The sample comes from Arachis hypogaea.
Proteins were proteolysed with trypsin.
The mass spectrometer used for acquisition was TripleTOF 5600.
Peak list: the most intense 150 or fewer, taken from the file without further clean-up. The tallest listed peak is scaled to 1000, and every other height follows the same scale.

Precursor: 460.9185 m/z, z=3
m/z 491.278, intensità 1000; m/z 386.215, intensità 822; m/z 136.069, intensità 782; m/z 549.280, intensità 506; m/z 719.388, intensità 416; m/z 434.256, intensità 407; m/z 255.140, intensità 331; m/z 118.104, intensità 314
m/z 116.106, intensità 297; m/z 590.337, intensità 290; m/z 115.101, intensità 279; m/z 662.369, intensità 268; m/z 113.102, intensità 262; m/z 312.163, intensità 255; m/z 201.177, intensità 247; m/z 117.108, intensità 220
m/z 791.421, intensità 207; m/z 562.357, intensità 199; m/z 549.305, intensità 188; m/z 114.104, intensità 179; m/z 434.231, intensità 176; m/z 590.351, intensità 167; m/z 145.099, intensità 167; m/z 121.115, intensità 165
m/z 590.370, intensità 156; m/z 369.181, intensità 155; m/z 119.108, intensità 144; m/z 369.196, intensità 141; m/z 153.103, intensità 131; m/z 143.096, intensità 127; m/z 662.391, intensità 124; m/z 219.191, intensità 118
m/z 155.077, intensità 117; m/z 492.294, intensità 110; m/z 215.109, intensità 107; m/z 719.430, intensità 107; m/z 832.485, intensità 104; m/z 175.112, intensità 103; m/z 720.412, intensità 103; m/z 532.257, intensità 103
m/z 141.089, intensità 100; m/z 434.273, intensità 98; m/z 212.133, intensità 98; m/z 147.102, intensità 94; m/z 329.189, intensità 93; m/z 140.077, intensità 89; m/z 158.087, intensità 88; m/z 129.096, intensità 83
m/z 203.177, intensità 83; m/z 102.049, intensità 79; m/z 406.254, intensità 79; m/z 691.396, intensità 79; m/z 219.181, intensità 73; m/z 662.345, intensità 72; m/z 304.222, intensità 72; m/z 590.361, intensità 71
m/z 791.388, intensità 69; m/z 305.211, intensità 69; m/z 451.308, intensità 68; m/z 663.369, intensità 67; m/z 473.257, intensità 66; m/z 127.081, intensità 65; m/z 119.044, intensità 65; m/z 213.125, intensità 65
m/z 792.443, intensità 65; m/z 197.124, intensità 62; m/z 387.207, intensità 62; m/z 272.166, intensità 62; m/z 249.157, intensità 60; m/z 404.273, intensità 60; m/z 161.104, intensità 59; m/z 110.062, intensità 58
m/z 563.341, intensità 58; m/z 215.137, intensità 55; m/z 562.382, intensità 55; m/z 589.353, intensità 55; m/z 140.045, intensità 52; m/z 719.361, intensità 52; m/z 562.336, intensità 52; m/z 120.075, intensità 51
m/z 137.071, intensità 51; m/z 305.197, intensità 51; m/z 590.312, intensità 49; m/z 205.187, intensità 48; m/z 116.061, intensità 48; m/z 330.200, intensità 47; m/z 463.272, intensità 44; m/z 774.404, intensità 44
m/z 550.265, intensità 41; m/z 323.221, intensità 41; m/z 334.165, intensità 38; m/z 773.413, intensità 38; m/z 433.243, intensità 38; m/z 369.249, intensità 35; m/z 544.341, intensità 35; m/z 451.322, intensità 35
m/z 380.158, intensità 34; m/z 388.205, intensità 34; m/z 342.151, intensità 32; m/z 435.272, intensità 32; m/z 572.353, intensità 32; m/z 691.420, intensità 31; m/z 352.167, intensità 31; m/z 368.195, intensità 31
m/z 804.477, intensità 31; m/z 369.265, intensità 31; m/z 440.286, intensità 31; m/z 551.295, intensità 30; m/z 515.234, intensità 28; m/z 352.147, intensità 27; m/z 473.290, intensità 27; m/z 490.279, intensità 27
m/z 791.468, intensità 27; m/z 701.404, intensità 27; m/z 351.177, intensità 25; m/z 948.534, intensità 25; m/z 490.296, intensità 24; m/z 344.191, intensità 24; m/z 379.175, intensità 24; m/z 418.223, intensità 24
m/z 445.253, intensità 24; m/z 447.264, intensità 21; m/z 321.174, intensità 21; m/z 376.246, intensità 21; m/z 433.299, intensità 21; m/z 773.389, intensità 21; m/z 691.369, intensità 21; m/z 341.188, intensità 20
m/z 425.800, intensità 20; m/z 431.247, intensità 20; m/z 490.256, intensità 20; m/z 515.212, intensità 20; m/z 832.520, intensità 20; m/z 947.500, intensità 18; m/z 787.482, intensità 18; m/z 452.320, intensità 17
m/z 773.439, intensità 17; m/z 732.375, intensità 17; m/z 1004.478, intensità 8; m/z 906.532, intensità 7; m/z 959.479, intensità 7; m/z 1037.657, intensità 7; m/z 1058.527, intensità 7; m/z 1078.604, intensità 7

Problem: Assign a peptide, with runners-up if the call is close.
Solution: [iTRAQ8plex]-EGVELYGGPR
Est. probability: 0.99

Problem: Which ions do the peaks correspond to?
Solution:
- 113.102: reporter
- 114.104: reporter
- 115.101: reporter
- 116.106: reporter
- 117.108: reporter
- 118.104: reporter
- 119.108: reporter
- 121.115: reporter
- 272.166: y2
- 305.211: whole tag
- 312.163: y3-NH3
- 329.189: y3
- 369.181: y4-NH3
- 386.215: y4
- 387.207: y7-H2O^2+
- 406.254: a1
- 434.256: b1
- 473.257: b2-H2O
- 491.278: b2
- 532.257: y5-NH3
- 549.280: y5
- 562.357: a3
- 590.351: b3
- 662.369: y6
- 663.369: y6 M+1
- 691.396: a4
- 719.388: b4
- 773.389: y7-H2O
- 791.421: y7
- 804.477: a5
- 832.485: b5
- 947.500: y9